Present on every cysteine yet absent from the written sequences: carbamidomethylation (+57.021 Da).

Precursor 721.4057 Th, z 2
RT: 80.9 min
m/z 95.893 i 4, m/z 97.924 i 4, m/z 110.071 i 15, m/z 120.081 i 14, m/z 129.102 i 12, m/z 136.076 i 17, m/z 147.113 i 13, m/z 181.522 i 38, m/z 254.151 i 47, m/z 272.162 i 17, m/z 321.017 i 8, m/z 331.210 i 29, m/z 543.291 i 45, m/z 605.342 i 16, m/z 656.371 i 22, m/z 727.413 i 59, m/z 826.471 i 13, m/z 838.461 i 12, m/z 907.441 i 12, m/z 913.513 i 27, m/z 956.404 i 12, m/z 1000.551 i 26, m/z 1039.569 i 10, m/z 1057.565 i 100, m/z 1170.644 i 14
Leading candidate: GTLLGSSVALPDVGR
P(correct): 99%
Modified residues: none | Formula: C62H108N18O21 | Monoisotopic mass: 1440.7936 Da | Precursor mass error: +2.2 ppm | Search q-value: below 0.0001 | Source protein: KRUF family protein (TGME49_250955, S8EU77) | Organism: Toxoplasma gondii | Precursor neutral mass: 1440.797 Da | Order not shown by the fragments: G1-L3, S7-V8, P11-D12, V13-R15
Peak assignments: 331.210 is y3, 543.291 is y5, 656.371 is y6, 727.413 is y7, 913.513 is y9, 1000.551 is y10, 1057.565 is y11, 1170.644 is y12, 272.162 is b3, 254.151 is b3-H2O

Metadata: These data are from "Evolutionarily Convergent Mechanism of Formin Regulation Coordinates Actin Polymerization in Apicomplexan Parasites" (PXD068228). Species sampled: Toxoplasma gondii ME49. Conditions of this sample: strain: ME49; extract: in-gel tryptic digest. The proteins underwent trypsin digestion. The spectra were recorded on Orbitrap Eclipse.